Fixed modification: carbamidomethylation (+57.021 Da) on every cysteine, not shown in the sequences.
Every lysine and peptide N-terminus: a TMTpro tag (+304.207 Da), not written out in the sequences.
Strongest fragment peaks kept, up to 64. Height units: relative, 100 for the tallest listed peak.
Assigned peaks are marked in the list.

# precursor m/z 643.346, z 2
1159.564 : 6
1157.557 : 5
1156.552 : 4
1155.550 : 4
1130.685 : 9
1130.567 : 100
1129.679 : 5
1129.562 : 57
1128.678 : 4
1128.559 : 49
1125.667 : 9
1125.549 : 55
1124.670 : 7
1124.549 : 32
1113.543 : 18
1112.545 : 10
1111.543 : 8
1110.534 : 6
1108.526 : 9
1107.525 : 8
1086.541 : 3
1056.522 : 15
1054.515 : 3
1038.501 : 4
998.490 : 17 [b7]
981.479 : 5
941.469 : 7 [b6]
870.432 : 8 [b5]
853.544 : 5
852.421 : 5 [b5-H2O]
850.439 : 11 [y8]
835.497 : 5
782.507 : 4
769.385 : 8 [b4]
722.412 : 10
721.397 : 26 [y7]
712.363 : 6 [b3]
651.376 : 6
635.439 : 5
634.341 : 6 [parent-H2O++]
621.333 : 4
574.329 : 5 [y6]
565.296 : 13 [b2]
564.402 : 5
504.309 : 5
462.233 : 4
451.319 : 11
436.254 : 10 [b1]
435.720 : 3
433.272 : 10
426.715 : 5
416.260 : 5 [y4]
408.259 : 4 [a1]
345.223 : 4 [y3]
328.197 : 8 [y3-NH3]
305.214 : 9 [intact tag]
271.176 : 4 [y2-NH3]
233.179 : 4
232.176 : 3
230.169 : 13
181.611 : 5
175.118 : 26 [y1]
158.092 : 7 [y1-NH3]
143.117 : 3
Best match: MEFGTAGLR
Confidence: 0.99
Mods: only the fixed ones
Chemical formula: C50[13C]7H93N13[15N]2O16S
Share of listed intensity explained: 26%
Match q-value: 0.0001
From protein: Phosphopentomutase (PGM2, Q96G03)
Residues: 55-63
Species: Homo sapiens
Observed mass: 1284.677 Da
Stretches of unproven order: none

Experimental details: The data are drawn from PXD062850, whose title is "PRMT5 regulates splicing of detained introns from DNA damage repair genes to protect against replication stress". Source organism: Homo sapiens. Conditions of this sample: material: Merkel cell carcinoma cells. Peptides were generated by digestion with trypsin. Fragmentation was carried out by HCD, with Orbitrap Eclipse as the instrument.